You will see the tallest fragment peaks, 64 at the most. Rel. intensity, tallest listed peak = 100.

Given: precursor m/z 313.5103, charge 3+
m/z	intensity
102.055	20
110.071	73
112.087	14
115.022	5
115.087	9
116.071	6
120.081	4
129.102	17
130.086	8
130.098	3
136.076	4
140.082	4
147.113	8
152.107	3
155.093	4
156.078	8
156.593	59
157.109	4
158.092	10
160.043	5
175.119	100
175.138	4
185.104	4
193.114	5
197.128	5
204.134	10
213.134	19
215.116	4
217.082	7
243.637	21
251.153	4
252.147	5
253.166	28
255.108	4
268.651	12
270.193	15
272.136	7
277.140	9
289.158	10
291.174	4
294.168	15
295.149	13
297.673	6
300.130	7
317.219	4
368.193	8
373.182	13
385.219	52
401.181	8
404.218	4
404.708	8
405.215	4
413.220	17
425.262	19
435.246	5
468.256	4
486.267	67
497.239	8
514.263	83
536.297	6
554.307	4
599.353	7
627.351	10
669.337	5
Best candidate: LRDELHR (prob. 0.55); alternatively RLDELHR (prob. 0.35)
Fragment matches (top candidate):
ion	m/z
y1 +R	175.119
y2++ +H	156.593
y3 +L	425.262
y3++	213.134
y4 +E	554.307
y5 +D	669.337
y6++ +R	413.220
b2 +LR	270.193
b3 +D	385.219
b3++	193.114
b4 +E	514.263
b5 +L	627.351
y1-H2O	157.109
y1-NH3	158.092
y2-H2O	294.168
y2-NH3	295.149
y4-H2O	536.297
y4-H2O++	268.651
y6-H2O++	404.218
y6-NH3++	404.708
b2-NH3	253.166
b3-NH3	368.193
b4-NH3	497.239
a4	486.267
a5	599.353
int LH	251.153
int RD	272.136
int RDE	401.181
imm E	102.055
imm H	110.071
imm R-NH3	112.087

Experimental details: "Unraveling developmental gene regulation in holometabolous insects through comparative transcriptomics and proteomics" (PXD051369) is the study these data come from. The sample under study is from Bombyx mori. The sample: material: whole animal; time: egg, freshly laid (white); stage: egg. Protease: trypsin. The spectra come from Orbitrap Exploris 480, and fragmentation was by HCD.